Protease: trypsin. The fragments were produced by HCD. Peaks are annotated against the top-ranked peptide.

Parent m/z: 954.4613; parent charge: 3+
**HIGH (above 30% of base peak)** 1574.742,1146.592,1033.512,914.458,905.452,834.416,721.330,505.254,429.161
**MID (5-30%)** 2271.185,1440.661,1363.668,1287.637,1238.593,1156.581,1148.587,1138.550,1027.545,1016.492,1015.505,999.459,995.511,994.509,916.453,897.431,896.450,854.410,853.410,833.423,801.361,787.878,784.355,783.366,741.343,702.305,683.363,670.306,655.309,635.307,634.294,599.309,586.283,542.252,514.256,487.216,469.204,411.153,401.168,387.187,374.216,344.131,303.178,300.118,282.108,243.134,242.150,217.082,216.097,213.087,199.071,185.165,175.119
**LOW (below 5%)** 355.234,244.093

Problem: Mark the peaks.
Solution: y1 = 175.119; SE-H2O internal = 199.071; PD internal = 213.087; SQ internal = 216.097; SE internal = 217.082; QI internal = 242.150; LE internal = 243.134; PDS-H2O internal = 282.108; PDS internal = 300.118; y2 = 303.178; QIL internal = 355.234; y3 = 374.216; b4 = 387.187; PDSE internal = 429.161; y4 = 505.254; b6 = 586.283; y5 = 634.294; b7-H2O = 655.309; PDSELQ internal = 670.306; y6 = 721.330; b8-H2O = 783.366; b8-NH3 = 784.355; y14++ = 787.878; y7 = 834.416; y15++ = 853.410; b9-H2O = 896.450; b9-NH3 = 897.431; y8 = 905.452; b9 = 914.458; y9-H2O = 1015.505; y9-NH3 = 1016.492; b10 = 1027.545; y9 = 1033.512; y20++ = 1138.550; y10 = 1146.592; b11 = 1156.581; b12 = 1287.637; y14 = 1574.742

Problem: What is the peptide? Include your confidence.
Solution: VSEAQASQILEMPDSELQALSEMAQR
Est. probability: 99%

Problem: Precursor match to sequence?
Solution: Error +1.3 ppm vs. calculated m/z 954.4600.